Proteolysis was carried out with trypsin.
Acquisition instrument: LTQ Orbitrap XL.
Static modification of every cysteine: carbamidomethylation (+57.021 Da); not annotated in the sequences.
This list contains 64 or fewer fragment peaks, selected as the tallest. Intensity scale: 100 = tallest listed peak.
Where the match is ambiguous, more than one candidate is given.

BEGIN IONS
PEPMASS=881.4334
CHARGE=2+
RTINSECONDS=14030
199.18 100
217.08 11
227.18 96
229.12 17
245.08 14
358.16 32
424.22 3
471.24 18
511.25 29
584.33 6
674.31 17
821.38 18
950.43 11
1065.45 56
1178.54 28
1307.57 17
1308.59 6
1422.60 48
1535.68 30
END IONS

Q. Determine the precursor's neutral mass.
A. From (m/z − 1.00728) × 2 we get 1760.852 Da.

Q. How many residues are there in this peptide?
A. It contains 14 residues.

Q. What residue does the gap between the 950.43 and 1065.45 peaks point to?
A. Here the gap is 115.02, a match for aspartate (D) with its residue mass of 115.03.

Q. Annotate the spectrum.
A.
* 424.22 = y3
* 511.25 = y4
* 674.31 = y5
* 821.38 = y6
* 950.43 = y7
* 1065.45 = y8
* 1178.54 = y9
* 1307.57 = y10
* 1422.60 = y11
* 1535.68 = y12
* 227.18 = b2
* 584.33 = b5
* 199.18 = a2
* 217.08 = DE-CO internal
* 229.12 = LD internal
* 245.08 = DE internal
* 358.16 = LDE internal
* 471.24 = LLDE internal

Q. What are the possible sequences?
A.
  LLLDEIDEFYSNYK [very strong]

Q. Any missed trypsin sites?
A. No missed cleavages.